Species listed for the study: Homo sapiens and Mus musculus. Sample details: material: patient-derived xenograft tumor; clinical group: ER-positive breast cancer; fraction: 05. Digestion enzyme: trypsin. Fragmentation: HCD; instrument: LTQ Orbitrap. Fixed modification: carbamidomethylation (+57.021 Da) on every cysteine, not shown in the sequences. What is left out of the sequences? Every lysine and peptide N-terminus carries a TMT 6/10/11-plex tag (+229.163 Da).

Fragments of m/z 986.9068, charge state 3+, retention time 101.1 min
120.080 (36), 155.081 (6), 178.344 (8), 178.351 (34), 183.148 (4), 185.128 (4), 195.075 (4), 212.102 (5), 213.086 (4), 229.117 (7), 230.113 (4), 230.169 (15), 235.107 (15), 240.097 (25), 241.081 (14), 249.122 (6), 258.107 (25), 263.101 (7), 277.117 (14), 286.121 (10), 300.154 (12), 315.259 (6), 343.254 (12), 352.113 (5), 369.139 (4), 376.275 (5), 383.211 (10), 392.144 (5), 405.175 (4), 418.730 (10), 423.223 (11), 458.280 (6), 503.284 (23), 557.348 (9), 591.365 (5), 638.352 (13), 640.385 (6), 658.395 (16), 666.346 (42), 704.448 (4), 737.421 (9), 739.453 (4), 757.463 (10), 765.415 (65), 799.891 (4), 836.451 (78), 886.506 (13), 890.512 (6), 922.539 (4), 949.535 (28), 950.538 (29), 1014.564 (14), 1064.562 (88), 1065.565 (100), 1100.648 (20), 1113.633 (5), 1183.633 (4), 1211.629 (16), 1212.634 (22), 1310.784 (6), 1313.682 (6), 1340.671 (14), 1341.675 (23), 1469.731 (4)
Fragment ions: 230.169 -> intact tag | 376.275 -> y1 | 458.280 -> b2 | 557.348 -> b3 | 591.365 -> y3 | 640.385 -> b4-H2O | 658.395 -> b4 | 704.448 -> y4 | 739.453 -> b5-H2O | 757.463 -> b5 | 886.506 -> b6 | 890.512 -> y6 | 1014.564 -> b7 | 1100.648 -> y8 | 1113.633 -> b8 | 1310.784 -> y10
Likeliest peptide: DLVTVEQVLPPVEPIPLGELSQK [0.90]
Modifications: only the fixed ones; Formula: C130[13C]8H230N28[15N]2O40; Calculated mass: 2957.7095 Da; Precursor error: -3.7 ppm; Backbone bonds with an ion: 13 of 22; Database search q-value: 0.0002; Organism: Homo sapiens; Observed mass: 2957.699 Da; Residues whose order the peaks leave open: D1-L2, L9-E13, P14-I15, P16-L17, G18-E19, S21-Q22